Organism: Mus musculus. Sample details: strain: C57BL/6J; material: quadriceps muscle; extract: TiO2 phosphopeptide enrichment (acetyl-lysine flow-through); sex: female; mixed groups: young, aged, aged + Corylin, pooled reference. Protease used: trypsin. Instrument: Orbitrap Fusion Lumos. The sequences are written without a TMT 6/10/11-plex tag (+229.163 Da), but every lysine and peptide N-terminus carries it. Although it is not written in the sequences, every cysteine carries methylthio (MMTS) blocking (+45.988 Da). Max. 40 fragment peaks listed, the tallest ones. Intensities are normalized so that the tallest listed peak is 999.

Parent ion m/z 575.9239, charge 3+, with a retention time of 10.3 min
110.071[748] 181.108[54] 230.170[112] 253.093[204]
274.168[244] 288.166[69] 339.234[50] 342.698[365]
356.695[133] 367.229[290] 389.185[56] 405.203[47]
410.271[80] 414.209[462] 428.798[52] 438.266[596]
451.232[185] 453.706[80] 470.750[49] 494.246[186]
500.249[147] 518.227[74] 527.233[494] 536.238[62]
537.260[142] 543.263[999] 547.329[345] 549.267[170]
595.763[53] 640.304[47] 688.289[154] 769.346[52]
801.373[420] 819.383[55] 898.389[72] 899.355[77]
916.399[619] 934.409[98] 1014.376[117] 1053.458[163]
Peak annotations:
* 543.263 = p-H3PO4+++
* 110.071 = H immonium
* 916.399 = y(8)-H3PO4
* 438.266 = b(2)
* 527.233 = y(9)-H3PO4++
* 414.209 = b(5)++
* 801.373 = y(7)-H3PO4
* 547.329 = a(3)
* 367.229 = b(1)
* 253.093 = internal HD
* 1053.458 = y(9)-H3PO4
* 688.289 = y(6)-H3PO4
* 356.695 = b(4)++
* 1014.376 = y(8)
* 230.170 = intact tag
* 410.271 = a(2)
* 899.355 = y(7)
* 288.166 = b(3)++
* 595.763 = y(10)-H3PO4++
* 339.234 = a(1)
* 470.750 = b(6)++
* 405.203 = b(5)-H2O++
Assignment: HAHHDLGRES[Phospho]EE
ID confidence: confident
Alternatives: nothing close
PTMs: phosphorylation on S10; Bonds covered: 6 of 11; Organism: Mus musculus; Measured neutral mass: 1724.750 Da; Order not fixed by the main ion series: G7-E12